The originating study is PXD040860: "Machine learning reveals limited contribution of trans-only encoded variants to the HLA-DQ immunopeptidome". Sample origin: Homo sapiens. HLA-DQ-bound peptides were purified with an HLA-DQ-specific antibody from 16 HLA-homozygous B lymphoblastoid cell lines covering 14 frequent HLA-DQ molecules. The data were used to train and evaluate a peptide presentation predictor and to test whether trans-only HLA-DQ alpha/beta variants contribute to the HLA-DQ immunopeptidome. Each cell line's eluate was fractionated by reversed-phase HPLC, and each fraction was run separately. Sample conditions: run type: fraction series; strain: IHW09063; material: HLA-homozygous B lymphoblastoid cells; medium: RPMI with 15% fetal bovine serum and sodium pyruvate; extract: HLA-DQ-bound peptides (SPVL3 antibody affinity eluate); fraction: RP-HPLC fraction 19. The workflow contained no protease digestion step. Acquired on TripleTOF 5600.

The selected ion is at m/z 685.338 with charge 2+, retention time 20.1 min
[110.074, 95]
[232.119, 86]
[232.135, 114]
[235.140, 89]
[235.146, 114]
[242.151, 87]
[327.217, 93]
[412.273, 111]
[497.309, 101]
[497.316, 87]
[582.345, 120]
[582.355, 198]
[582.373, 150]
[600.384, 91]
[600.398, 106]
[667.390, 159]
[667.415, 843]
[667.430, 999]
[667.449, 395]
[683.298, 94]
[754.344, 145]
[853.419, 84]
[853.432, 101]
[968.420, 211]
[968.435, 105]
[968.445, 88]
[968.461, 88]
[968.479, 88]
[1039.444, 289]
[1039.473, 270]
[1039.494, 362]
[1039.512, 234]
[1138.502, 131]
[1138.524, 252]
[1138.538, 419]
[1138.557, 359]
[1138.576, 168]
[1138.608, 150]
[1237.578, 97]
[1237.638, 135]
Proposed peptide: DDLTTHAVDAVVN 99%
Monoisotopic mass: 1368.6521 Da; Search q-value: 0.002; Precursor neutral mass: 1368.661 Da
Interpreted peaks:
[110.074, 95] (Imm-H)
[232.119, 86] (unknown)
[232.135, 114] (y2)
[235.140, 89] (unknown)
[235.146, 114] (unknown)
[242.151, 87] (unknown)
[327.217, 93] (unknown)
[412.273, 111] (unknown)
[497.309, 101] (unknown)
[497.316, 87] (unknown)
[582.345, 120] (unknown)
[582.355, 198] (unknown)
[582.373, 150] (unknown)
[600.384, 91] (unknown)
[600.398, 106] (unknown)
[667.390, 159] (unknown)
[667.415, 843] (unknown)
[667.430, 999] (unknown)
[667.449, 395] (unknown)
[683.298, 94] (b6)
[754.344, 145] (b7)
[853.419, 84] (b8)
[853.432, 101] (unknown)
[968.420, 211] (unknown)
[968.435, 105] (b9)
[968.445, 88] (unknown)
[968.461, 88] (unknown)
[968.479, 88] (unknown)
[1039.444, 289] (unknown)
[1039.473, 270] (b10)
[1039.494, 362] (unknown)
[1039.512, 234] (unknown)
[1138.502, 131] (unknown)
[1138.524, 252] (unknown)
[1138.538, 419] (b11)
[1138.557, 359] (unknown)
[1138.576, 168] (unknown)
[1138.608, 150] (unknown)
[1237.578, 97] (b12)
[1237.638, 135] (unknown)